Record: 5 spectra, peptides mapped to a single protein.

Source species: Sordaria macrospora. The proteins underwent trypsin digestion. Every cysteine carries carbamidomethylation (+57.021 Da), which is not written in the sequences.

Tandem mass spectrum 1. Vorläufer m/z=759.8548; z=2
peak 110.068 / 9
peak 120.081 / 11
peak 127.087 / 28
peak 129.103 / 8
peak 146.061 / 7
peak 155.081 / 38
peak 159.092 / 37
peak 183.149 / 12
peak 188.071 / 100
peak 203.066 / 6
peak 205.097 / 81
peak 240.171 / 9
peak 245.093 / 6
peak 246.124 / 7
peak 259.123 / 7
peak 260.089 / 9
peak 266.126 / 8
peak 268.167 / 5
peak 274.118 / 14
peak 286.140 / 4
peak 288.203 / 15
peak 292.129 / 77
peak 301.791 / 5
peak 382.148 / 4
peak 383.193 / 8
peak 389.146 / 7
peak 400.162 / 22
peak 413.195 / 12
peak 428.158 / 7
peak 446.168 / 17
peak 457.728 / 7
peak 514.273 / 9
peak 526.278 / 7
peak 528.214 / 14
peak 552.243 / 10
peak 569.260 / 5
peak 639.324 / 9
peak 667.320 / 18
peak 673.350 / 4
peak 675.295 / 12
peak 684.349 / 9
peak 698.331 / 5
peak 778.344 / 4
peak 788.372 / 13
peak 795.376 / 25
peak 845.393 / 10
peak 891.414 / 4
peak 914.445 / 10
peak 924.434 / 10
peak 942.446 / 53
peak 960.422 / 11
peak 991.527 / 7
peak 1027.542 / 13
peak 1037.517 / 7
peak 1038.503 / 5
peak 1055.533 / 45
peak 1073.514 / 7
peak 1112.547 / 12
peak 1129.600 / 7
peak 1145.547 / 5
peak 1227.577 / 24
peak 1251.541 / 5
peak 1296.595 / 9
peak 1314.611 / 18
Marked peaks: 205.10 [y1], 292.13 [y2], 942.45 [b8], 1055.53 [b9], 155.08 [b2], 159.09 [imm. W], 127.09 [a2], 795.38 [b7], 1227.58 [b11], 400.16 [internal-DFH], 667.32 [b6], 1314.61 [b12], 446.17 [y4-18], 274.12 [y2-18], 1027.54 [a9], 413.20 [internal-FHQ], 1112.55 [b10], 120.08 [imm. F], 924.43 [b8-18], 1296.60 [b12-18], 240.17 [a3], 260.09 [internal-GDS], 639.32 [a6], 383.19 [b4], 266.13 [internal-HQ], 1037.52 [b9-18], 389.15 [y3-18], 526.28 [internal-HQFI], 203.07 [internal-DS], 268.17 [b3], 1251.54 [y10], 1038.50 [b9-17], 778.34 [b7-17], 286.14 [internal-IGD]
Hits:
- GPIDFHQFIGDSW 0.99

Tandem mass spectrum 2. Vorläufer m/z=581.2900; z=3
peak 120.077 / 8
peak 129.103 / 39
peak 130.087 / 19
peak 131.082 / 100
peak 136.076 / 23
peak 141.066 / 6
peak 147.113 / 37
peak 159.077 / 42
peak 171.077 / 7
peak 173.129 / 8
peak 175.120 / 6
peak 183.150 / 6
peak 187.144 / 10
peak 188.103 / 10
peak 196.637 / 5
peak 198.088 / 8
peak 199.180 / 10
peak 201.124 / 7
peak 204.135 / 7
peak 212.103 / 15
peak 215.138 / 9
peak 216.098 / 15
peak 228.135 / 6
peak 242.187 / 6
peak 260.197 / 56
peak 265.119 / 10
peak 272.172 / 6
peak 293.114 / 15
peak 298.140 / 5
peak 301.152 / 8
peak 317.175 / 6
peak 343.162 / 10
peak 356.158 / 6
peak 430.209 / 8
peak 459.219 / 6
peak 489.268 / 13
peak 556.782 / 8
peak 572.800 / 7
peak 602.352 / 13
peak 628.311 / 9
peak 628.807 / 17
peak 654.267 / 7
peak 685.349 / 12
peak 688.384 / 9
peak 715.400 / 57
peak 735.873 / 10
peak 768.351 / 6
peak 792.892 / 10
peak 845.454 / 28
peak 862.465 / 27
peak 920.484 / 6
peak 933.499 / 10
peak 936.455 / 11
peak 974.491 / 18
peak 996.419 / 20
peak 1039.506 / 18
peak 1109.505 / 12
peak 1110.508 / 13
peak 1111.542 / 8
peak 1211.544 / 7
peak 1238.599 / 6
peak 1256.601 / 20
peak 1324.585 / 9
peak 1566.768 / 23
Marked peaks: 131.08 [a2], 260.20 [y2], 159.08 [b2], 129.10 [y1-18], 147.11 [y1], 845.45 [y7], 1566.77 [y14-17], 130.09 [y1-17], 974.49 [y8], 216.10 [internal-NT], 489.27 [y4], 602.35 [y5], 188.10 [internal-NT-28], 343.16 [internal-IND], 187.14 [internal-TL-28], 215.14 [internal-TL], 628.31 [y11^2+], 198.09 [internal-NT-18], 1111.54 [y9], 228.14 [internal-IN], 141.07 [b2-18], 356.16 [b4-18], 1238.60 [y11-17], 242.19 [y2-18]
Hits:
- SANTLGSHEGWINDIK 0.99

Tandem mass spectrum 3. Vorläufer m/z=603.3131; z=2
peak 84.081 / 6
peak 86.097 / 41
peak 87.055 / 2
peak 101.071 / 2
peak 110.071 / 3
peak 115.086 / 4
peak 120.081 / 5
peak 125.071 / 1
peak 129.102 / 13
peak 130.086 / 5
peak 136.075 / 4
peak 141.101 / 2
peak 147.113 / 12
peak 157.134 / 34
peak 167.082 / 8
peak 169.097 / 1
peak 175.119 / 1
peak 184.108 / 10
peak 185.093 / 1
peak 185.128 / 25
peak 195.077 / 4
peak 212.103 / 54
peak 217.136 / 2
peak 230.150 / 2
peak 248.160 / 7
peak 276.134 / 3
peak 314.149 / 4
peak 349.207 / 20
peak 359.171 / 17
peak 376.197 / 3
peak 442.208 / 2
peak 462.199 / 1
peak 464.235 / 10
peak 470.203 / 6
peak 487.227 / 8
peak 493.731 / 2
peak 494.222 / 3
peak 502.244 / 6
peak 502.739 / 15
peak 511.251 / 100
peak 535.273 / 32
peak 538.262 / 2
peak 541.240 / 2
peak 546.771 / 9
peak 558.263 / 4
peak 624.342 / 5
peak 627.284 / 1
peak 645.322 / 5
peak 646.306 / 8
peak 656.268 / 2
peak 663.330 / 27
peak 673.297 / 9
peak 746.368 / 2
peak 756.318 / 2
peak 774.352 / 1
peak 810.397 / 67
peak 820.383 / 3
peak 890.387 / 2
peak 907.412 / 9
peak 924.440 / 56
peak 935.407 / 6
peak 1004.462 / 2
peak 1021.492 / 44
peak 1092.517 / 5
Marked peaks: 511.25 [y9^2+], 810.40 [y7], 924.44 [y8], 212.10 [internal-PN], 1021.49 [y9], 86.10 [imm. L/I], 157.13 [a2], 535.27 [y5], 663.33 [y6], 185.13 [b2], 349.21 [y3], 359.17 [internal-PNF], 502.74 [y9-17^2+], 129.10 [y1-18], 147.11 [y1], 184.11 [internal-PN-28], 464.24 [y4], 673.30 [internal-PNFQAD], 907.41 [y8-17], 546.77 [y10^2+], 646.31 [y6-17], 487.23 [internal-PNFQ], 248.16 [y2], 502.24 [y9-18^2+], 84.08 [imm. K-17], 130.09 [y1-17], 120.08 [imm. F], 645.32 [y6-18], 558.26 [internal-PNFQA], 276.13 [internal-FQ], 101.07 [imm. Q], 141.10 [internal-AP-28], 1004.46 [y9-17], 230.15 [y2-18], 87.06 [imm. N], 462.20 [internal-FQAD], 169.10 [internal-AP]
Hits:
- IAPNFQADTTK 0.99

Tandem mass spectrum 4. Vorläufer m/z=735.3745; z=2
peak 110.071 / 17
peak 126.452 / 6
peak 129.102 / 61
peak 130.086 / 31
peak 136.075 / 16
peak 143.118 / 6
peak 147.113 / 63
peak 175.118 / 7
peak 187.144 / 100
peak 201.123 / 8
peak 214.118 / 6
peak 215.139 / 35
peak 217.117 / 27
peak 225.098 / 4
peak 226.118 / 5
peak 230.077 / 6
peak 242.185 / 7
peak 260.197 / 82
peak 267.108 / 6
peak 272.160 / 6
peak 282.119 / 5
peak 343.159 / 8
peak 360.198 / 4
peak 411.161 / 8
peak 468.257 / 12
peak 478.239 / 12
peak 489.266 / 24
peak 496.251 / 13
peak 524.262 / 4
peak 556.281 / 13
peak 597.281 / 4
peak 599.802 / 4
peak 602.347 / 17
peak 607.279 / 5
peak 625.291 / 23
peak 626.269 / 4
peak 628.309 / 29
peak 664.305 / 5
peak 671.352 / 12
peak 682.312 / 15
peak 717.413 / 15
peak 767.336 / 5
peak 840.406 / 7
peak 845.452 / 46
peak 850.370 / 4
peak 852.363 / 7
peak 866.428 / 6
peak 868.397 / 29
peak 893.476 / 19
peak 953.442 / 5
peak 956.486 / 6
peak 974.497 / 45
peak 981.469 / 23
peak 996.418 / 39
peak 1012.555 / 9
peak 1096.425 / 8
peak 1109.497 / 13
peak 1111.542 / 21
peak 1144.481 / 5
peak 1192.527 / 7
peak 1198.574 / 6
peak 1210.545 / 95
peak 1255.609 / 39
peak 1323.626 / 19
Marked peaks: 187.14 [a2], 1210.55 [b11], 260.20 [y2], 147.11 [y1], 129.10 [y1-18], 845.45 [y7], 974.50 [y8], 1255.61 [y11], 215.14 [b2], 130.09 [y1-17], 868.40 [b8], 628.31 [y11^2+], 489.27 [y4], 981.47 [b9], 625.29 [b6], 1111.54 [y9], 1323.63 [b12], 110.07 [imm. H], 602.35 [y5], 682.31 [b7], 496.25 [b5], 556.28 [y9^2+], 478.24 [b5-18], 468.26 [a5], 411.16 [internal-GSHE], 343.16 [internal-IND], 242.19 [y2-18], 1192.53 [b11-18], 1198.57 [y10], 267.11 [internal-HE], 230.08 [internal-ND], 956.49 [y8-18], 272.16 [b3], 282.12 [internal-GSH], 607.28 [b6-18], 664.31 [b7-18], 850.37 [b8-18], 599.80 [y10^2+], 225.10 [internal-SH]
Hits:
- TLGSHEGWINDIK 0.99

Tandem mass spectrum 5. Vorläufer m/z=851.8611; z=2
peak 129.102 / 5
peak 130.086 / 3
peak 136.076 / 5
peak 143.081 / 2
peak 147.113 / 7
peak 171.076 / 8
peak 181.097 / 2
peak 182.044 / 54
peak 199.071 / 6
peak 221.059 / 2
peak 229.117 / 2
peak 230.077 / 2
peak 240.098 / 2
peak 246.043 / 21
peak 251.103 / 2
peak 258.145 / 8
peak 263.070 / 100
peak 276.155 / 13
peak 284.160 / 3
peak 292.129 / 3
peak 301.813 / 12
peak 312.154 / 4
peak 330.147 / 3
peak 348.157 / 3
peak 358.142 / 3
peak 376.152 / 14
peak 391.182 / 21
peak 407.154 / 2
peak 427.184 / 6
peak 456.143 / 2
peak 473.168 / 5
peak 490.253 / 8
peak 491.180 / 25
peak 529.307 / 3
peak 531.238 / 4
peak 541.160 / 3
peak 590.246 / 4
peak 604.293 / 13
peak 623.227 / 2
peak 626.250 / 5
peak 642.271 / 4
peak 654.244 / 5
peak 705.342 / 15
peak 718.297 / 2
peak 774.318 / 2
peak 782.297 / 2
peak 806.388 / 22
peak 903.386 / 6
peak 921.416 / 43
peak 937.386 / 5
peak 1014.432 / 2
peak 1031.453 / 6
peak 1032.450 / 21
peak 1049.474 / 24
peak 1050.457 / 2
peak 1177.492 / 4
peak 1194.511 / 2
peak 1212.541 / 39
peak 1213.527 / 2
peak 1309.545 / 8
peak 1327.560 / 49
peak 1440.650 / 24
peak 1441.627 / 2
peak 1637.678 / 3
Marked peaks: 263.07 [b2], 1327.56 [y11], 921.42 [y8], 1212.54 [y10], 491.18 [b4], 1440.65 [y12], 1049.47 [y9], 806.39 [y7], 391.18 [y3], 1032.45 [y9-17], 705.34 [y6], 376.15 [b3], 276.16 [y2], 604.29 [y5], 258.15 [y2-18], 1309.55 [y11-18], 490.25 [y4], 147.11 [y1], 427.18 [b4-64], 199.07 [b2-64], 136.08 [imm. Y], 129.10 [y1-18], 626.25 [a5], 654.24 [b5], 473.17 [b4-18], 312.15 [b3-64], 590.25 [b5-64], 130.09 [y1-17], 292.13 [internal-YQ], 358.14 [b3-18], 348.16 [a3], 407.15 [internal-DYQ], 229.12 [internal-ID], 782.30 [b6]
Hits:
- DM(ox)IDYQDTTNVDEK 0.99

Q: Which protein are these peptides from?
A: Thioredoxin domain-containing protein (SMACR_07435, A0A8S8ZLW2).

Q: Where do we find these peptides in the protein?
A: IAPNFQADTTK (15-25), GPIDFHQFIGDSW (26-38), SANTLGSHEGWINDIK (77-92), TLGSHEGWINDIK (80-92), DMIDYQDTTNVDEK (116-129).

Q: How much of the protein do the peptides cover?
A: They cover 54 of 225 residues (24%).